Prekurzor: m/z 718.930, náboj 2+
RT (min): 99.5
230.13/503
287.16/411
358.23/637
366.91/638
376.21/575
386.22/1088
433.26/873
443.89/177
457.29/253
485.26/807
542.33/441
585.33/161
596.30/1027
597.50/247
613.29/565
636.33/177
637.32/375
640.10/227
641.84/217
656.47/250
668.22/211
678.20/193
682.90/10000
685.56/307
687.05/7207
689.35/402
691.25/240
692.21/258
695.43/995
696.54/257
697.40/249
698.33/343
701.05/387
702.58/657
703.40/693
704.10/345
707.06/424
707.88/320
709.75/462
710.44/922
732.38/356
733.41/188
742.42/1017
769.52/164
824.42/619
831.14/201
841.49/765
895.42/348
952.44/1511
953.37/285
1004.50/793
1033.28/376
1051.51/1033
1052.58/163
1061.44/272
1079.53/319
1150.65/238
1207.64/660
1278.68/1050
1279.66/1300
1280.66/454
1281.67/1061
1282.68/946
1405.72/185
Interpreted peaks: 376.21 y1 +K(tmt); 433.26 y2 +G; 596.30 y3 +Y; 695.43 y4 +V; 824.42 y5 +E; 895.42 y6 +A; 952.44 y7 +G; 1051.51 y8 +V; 1150.65 y9 +V; 287.16 b1 +(tmt)-G; 386.22 b2 +V; 485.26 b3 +V; 542.33 b4 +G; 613.29 b5 +A; 742.42 b6 +E; 841.49 b7 +V; 1004.50 b8 +Y; 1061.44 b9 +G; 457.29 a3; 696.54 y4+i; 953.37 y7+i; 1052.58 y8+i
Best candidate: (tmt)-GVVGAEVYGK(tmt)
ID confidence: 0.99
Other candidates: none found
PTMs: a TMT 6/10/11-plex tag on the N-terminus and a TMT 6/10/11-plex tag on K10
Molecular formula: C60[13C]8H111N13[15N]2O18
Bond coverage: 9 of 9
Order taken from the database: none

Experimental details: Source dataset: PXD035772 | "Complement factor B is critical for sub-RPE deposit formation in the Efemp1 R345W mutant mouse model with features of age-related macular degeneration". Biological source: Mus musculus. For digestion, trypsin was used. How were the spectra acquired? On Orbitrap Fusion Lumos, using CID. Fragment masses are of low resolution, good to about 0.5 m/z.